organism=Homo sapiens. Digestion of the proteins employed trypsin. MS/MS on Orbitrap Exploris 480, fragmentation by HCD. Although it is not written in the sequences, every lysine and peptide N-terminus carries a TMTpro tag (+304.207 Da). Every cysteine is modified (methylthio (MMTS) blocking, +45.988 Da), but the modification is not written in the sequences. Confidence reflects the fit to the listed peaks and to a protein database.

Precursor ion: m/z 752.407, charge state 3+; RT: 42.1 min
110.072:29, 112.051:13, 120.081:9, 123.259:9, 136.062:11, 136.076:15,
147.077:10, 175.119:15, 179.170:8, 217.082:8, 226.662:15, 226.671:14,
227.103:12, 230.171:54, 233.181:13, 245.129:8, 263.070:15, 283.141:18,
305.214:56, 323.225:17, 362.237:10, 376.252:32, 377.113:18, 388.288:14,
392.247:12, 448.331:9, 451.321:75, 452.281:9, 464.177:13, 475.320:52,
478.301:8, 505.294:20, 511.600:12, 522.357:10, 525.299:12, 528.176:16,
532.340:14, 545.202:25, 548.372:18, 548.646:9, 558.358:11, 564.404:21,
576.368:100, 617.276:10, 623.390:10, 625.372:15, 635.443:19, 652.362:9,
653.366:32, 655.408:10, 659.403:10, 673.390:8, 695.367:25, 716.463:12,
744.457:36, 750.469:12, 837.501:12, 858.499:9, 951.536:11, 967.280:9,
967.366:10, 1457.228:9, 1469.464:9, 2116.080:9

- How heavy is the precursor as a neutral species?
  First m/z − 1.00728, then × 3: 2254.199 Da.

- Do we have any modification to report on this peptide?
  Yes, it carries oxidation on M7.

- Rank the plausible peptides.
  AVTPANM[Oxidation]DLANSDALK
How sure: 99%

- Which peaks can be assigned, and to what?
  b(3) (576.368), y(1) (451.321), cleaved tag (305.214), b(2) (475.320), b(5) (744.457), b(1) (376.252), int. PANM[Oxidation]D (545.202), y(2) (564.404), y(3) (635.443), int. NM[Oxidation]D (377.113), a(3) (548.372), int. PAN (283.141), a(5) (716.463), y(5) (837.501), y(4) (750.469), b(3)-H2O (558.358), y(6) (951.536), b(4)-H2O (655.408), b(6) (858.499)

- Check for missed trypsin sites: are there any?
  There are none.

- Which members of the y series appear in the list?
  y1, y2, y3, y4, y5 and y6.

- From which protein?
  Dynamin-2 (DNM2, P50570), residues 173 to 188.

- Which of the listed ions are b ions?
  b1, b2, b3, b5 and b6.